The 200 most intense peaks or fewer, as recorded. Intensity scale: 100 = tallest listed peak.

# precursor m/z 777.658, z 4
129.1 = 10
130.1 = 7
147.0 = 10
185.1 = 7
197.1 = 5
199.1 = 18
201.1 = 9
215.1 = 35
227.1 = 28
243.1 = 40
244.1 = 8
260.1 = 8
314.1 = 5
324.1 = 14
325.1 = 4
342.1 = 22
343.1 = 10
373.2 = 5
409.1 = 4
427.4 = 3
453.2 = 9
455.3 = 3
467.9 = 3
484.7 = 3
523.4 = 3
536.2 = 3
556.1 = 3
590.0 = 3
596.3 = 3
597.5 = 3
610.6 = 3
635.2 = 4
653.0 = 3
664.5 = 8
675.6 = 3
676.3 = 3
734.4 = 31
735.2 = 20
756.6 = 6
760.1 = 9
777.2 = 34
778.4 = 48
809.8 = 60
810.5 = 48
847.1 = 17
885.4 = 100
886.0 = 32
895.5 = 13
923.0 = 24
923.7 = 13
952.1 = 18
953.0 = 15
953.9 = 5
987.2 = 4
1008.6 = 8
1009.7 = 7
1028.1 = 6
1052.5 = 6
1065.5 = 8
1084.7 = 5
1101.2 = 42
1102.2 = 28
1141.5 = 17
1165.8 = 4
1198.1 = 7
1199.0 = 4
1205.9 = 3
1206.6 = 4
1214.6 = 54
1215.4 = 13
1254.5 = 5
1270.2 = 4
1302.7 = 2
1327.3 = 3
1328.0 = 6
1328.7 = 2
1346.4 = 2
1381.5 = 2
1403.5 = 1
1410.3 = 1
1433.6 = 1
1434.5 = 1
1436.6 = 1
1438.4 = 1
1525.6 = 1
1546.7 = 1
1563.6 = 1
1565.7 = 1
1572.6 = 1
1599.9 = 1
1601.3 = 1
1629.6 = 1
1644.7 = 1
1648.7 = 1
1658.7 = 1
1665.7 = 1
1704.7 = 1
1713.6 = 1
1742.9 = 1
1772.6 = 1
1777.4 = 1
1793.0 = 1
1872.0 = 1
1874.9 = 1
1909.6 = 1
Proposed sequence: EIVIPEPEPSIKGREPSGQEATSTSDLLK
Match probability: 0.99
PTMs: none; Formula: C134H223N35O49; Calculated mass: 3106.6034 Da; Matched intensity: 48%; Bond coverage: 12 of 28; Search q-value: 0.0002; Order not shown by the fragments: E1-I2, P5-E6, S10-P16, S17-S23, T24-D26
What each peak is:
* 147.0 = y1
* 260.1 = y2
* 373.2 = y3
* 676.3 = y6
* 1052.5 = y20++
* 1101.2 = y21++
* 734.4 = y21+++
* 1165.8 = y22++
* 1214.6 = y23++
* 809.8 = y23+++
* 1327.3 = y25++
* 885.4 = y25+++
* 923.0 = y26+++
* 243.1 = b2
* 342.1 = b3
* 455.3 = b4
* 886.0 = b16++
* 129.1 = y1-H2O
* 324.1 = b3-H2O
* 215.1 = a2
* 314.1 = a3

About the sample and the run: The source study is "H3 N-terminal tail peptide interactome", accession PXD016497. The sample is from Xenopus laevis. Sample conditions: material: egg extract; extract: biotinylated H3.3 N-terminal tail peptide pull-down, streptavidin beads. Proteins were cut into peptides with trypsin. For these measurements the instrument was Orbitrap Fusion and fragmentation was done by HCD. Fragments were measured at unit resolution, so match them within 0.5 m/z.